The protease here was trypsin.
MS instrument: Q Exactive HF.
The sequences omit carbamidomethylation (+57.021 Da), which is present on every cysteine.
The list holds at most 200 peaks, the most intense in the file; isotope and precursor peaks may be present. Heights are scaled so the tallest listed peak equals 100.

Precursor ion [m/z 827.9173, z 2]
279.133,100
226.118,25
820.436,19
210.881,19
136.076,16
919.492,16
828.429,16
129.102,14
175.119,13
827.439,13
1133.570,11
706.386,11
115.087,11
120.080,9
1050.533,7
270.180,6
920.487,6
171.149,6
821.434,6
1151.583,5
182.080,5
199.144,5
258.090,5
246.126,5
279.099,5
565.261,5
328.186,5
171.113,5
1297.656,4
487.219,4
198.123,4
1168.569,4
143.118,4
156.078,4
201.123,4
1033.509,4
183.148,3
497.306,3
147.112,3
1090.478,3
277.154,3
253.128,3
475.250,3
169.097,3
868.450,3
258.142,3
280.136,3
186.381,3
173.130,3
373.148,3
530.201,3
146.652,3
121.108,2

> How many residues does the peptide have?
Residue count: 14.

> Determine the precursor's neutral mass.
1653.820 Da, obtained as 2 × (m/z − 1.00728).

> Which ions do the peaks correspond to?
y1+ +Y 182.080
y2+ +P 279.133
b2+ +VV 199.144
b3+ +E 328.186
b6+ +IQH 706.386
b7+ +N 820.436
b8+ +V 919.492
b9+ +M 1050.533
b10+ +T 1151.583
y4-NH3+ 487.219
b9-NH3+ 1033.509
b10-H2O+ 1133.570
a2+ 171.149
internal PQ-CO 198.123
internal PQ 226.118
Imm-Y 136.076
y2+ isotope 280.136
b7+ isotope 821.434
b8+ isotope 920.487

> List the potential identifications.
VVEIQHNVMTPQPY
Confidence: 0.99

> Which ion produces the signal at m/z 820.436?
m/z 820.436: b7+, the first 7 residues (VVEIQHN), charge 1+.

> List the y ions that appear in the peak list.
y1 and y2.

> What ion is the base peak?
Assignment for m/z 279.133: y2+, i.e. the last 2 residues (PY), charge 1+.